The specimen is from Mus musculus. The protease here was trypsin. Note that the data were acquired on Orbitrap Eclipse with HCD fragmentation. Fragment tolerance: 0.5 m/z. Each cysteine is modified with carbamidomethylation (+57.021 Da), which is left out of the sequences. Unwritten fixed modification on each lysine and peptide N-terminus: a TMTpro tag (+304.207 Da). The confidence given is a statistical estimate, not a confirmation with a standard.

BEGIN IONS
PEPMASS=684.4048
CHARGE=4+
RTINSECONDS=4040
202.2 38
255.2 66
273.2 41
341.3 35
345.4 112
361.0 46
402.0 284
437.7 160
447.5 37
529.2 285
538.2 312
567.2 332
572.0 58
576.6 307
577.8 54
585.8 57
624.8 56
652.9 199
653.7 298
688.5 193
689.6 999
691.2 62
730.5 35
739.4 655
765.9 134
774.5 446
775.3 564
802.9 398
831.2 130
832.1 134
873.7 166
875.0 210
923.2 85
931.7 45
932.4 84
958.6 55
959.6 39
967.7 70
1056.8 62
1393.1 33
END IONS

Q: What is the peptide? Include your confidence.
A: AAELIANSLATAGDGLIELRK (high, 99%)

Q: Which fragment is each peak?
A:
m/z 361.0: y3++
m/z 567.2: y7++
m/z 624.8: y8++
m/z 652.9: y9++
m/z 688.5: y10++
m/z 739.4: y11++
m/z 774.5: y12++
m/z 875.0: y14++
m/z 931.7: y15++
m/z 447.5: b2
m/z 576.6: b3
m/z 689.6: b4
m/z 345.4: b4++
m/z 802.9: b5
m/z 402.0: b5++
m/z 873.7: b6
m/z 437.7: b6++
m/z 538.2: b8++
m/z 765.9: y12-H2O++
m/z 1056.8: b8-H2O

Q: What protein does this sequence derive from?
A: Prohibitin 1 (Phb1, P67778), residues 220 to 240 (not unique: other genes encoding it, 1).

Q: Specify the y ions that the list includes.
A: y3, y7, y8, y9, y10, y11, y12, y14 and y15.